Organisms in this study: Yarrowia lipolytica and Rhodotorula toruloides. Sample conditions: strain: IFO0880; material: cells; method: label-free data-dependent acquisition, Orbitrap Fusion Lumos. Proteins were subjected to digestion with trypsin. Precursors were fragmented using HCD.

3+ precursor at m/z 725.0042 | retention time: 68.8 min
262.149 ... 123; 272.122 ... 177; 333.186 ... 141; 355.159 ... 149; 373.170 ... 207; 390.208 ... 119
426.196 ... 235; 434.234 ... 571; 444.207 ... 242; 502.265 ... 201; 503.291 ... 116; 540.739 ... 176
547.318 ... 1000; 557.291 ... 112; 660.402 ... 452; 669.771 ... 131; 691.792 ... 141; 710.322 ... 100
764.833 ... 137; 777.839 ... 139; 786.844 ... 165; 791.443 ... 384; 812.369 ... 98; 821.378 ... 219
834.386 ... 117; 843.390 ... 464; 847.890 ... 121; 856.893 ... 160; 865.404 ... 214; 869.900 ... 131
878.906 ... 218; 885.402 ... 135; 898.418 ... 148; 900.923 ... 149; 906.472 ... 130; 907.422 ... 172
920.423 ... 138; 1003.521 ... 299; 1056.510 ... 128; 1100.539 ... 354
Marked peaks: 547.318 -> y5, 434.234 -> y4, 660.402 -> y6, 791.443 -> y7, 1100.539 -> y10-NH3, 1003.521 -> y9, 444.207 -> b5, 426.196 -> b5-H2O, 865.404 -> y16++, 373.170 -> b4, 502.265 -> y9++, 272.122 -> b3, 856.893 -> y16-NH3++, 355.159 -> b4-H2O, 900.923 -> y17++, 333.186 -> y3, 764.833 -> y14-NH3++, 906.472 -> y8, 262.149 -> y2, 557.291 -> b6
Top candidate: GDVTAIATSSENPDMILTASR with an aluminium ion in place of three protons (+23.958 Da); the site is not settled
Assignment confidence: fairly high, 90%